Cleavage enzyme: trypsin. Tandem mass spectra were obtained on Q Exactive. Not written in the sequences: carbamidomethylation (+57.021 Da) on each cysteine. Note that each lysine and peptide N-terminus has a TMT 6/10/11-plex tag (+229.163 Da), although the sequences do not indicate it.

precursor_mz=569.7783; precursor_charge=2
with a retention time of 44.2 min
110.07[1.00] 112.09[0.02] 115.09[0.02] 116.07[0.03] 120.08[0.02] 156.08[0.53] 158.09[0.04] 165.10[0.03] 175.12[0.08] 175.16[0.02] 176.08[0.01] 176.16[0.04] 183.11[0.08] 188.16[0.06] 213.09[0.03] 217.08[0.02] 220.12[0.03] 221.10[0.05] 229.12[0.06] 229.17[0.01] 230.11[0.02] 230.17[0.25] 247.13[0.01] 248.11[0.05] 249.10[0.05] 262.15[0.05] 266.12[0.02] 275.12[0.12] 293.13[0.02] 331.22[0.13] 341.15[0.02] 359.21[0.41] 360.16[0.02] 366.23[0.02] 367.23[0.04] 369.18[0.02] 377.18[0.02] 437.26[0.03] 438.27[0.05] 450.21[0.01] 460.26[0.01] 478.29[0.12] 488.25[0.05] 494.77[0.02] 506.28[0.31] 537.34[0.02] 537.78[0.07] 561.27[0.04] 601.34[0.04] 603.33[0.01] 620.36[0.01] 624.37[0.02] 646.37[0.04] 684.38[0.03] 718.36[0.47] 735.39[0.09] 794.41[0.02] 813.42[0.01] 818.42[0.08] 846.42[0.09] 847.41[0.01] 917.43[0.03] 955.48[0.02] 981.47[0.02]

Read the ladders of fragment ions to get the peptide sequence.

Precursor (2+) at m/z 569.7783: neutral mass 1137.542 Da.

b series, reading in from the N-terminus, initial value a proton (1.007):
b1 359.21: +358.20 = E with the terminal +229.16
b2 506.28: +147.07 = F
b3 603.33: +97.05 = P
b4 718.36: +115.03 = D
b5 846.42: +128.06 = Q
Remaining mass between the last b ion and MH+ - H2O: 274.12 = a gap consistent with H + H

The steps fix EFPDQ(274.12 Da), where a mass stands for residues that they leave open.

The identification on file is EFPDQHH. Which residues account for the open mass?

HH accounts for the 274.12 gap (calc. 274.118).
Total: 1137.541 Da calculated, 1137.542 Da from the precursor.

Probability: 95%
Ions assigned: 110.07 (Imm-H), 120.08 (Imm-F), 156.08 (y1), 213.09 (PD internal), 230.17 (intact tag), 266.12 (QH internal), 275.12 (y2-H2O), 293.13 (y2), 331.22 (a1), 341.15 (PDQ internal), 359.21 (b1), 360.16 (FPD internal), 478.29 (a2), 506.28 (b2), 603.33 (b3), 718.36 (b4), 818.42 (a5), 846.42 (b5)